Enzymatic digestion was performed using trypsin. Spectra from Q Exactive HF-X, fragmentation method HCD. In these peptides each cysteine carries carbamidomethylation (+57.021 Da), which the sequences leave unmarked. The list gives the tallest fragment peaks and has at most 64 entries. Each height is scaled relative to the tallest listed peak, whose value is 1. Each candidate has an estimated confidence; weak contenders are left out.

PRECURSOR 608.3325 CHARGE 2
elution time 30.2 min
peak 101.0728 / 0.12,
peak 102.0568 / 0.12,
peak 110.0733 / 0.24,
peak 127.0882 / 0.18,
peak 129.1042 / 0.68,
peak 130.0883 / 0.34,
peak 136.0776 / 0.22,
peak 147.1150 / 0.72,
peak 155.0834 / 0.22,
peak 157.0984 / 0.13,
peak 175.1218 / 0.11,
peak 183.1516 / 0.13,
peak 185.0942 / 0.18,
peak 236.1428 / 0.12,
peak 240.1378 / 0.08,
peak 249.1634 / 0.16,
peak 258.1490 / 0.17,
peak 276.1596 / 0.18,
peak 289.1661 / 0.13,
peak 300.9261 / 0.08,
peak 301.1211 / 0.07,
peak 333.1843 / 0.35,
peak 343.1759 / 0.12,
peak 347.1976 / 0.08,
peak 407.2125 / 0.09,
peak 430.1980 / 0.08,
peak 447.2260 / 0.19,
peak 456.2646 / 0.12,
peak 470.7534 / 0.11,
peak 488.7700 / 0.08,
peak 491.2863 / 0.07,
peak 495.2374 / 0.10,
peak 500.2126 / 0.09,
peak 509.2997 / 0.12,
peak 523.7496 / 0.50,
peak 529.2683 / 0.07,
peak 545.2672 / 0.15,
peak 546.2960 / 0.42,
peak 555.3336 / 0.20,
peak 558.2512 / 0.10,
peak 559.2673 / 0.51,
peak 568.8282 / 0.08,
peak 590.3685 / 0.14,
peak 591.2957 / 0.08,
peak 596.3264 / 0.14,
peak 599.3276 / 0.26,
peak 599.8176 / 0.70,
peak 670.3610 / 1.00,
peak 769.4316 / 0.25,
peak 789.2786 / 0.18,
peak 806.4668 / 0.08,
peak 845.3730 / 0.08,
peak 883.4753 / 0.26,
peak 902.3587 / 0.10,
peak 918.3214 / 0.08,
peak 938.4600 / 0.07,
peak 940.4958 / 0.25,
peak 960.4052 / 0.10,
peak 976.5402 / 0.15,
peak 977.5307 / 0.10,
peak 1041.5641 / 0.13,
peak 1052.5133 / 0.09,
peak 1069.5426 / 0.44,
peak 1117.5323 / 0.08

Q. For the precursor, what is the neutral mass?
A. Take the m/z, subtract 1.00728, multiply what remains by 2, and you get 1214.650 Da.

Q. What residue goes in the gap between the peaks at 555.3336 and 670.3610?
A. The distance between the peaks is 115.0274, which fits the residue mass of aspartate (D), 115.0269.

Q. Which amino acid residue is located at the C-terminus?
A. The residue is lysine (K).

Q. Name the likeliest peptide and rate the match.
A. RGEIVDVNGEK (very likely)

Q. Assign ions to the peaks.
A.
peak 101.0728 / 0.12 n/a,
peak 102.0568 / 0.12 E immonium,
peak 110.0733 / 0.24 n/a,
peak 127.0882 / 0.18 n/a,
peak 129.1042 / 0.68 y1-18,
peak 130.0883 / 0.34 y1-17,
peak 136.0776 / 0.22 n/a,
peak 147.1150 / 0.72 y1,
peak 155.0834 / 0.22 n/a,
peak 157.0984 / 0.13 n/a,
peak 175.1218 / 0.11 n/a,
peak 183.1516 / 0.13 n/a,
peak 185.0942 / 0.18 n/a,
peak 236.1428 / 0.12 n/a,
peak 240.1378 / 0.08 n/a,
peak 249.1634 / 0.16 n/a,
peak 258.1490 / 0.17 y2-18,
peak 276.1596 / 0.18 y2,
peak 289.1661 / 0.13 n/a,
peak 300.9261 / 0.08 n/a,
peak 301.1211 / 0.07 int(NGE),
peak 333.1843 / 0.35 y3,
peak 343.1759 / 0.12 b3,
peak 347.1976 / 0.08 n/a,
peak 407.2125 / 0.09 n/a,
peak 430.1980 / 0.08 y4-17,
peak 447.2260 / 0.19 y4,
peak 456.2646 / 0.12 b4,
peak 470.7534 / 0.11 b9(2+),
peak 488.7700 / 0.08 n/a,
peak 491.2863 / 0.07 n/a,
peak 495.2374 / 0.10 n/a,
peak 500.2126 / 0.09 n/a,
peak 509.2997 / 0.12 n/a,
peak 523.7496 / 0.50 n/a,
peak 529.2683 / 0.07 y5-17,
peak 545.2672 / 0.15 n/a,
peak 546.2960 / 0.42 y5,
peak 555.3336 / 0.20 b5,
peak 558.2512 / 0.10 n/a,
peak 559.2673 / 0.51 n/a,
peak 568.8282 / 0.08 n/a,
peak 590.3685 / 0.14 n/a,
peak 591.2957 / 0.08 n/a,
peak 596.3264 / 0.14 n/a,
peak 599.3276 / 0.26 precursor-18(2+),
peak 599.8176 / 0.70 precursor-17(2+),
peak 670.3610 / 1.00 b6,
peak 769.4316 / 0.25 b7,
peak 789.2786 / 0.18 n/a,
peak 806.4668 / 0.08 n/a,
peak 845.3730 / 0.08 n/a,
peak 883.4753 / 0.26 b8,
peak 902.3587 / 0.10 n/a,
peak 918.3214 / 0.08 n/a,
peak 938.4600 / 0.07 n/a,
peak 940.4958 / 0.25 b9,
peak 960.4052 / 0.10 n/a,
peak 976.5402 / 0.15 n/a,
peak 977.5307 / 0.10 n/a,
peak 1041.5641 / 0.13 n/a,
peak 1052.5133 / 0.09 b10-17,
peak 1069.5426 / 0.44 b10,
peak 1117.5323 / 0.08 n/a